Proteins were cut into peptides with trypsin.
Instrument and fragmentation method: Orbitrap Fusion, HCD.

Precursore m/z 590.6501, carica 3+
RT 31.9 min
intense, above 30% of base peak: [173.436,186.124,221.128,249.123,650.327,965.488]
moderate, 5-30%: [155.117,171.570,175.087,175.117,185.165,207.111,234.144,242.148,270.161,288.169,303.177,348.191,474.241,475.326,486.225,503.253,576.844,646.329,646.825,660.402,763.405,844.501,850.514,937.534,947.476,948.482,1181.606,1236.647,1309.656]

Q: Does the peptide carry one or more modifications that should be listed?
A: Negative.

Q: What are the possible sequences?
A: TFVIQDESFLDKISK (99%)

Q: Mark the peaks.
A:
a2 221.128
b2 249.123
y11-NH3++ 646.825
y2 234.144
y7 850.514
y10 1181.606
y8 937.534
y11 1309.656
y4 475.326
y11-H2O++ 646.329
b3 348.191

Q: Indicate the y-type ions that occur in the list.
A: y2, y4, y7, y8, y10 and y11.

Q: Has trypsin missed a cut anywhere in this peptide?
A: It contains 1, located after K12.

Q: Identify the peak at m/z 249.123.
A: m/z: 249.123 | Ion: b2 | Description: the first 2 residues (TF), charge 1+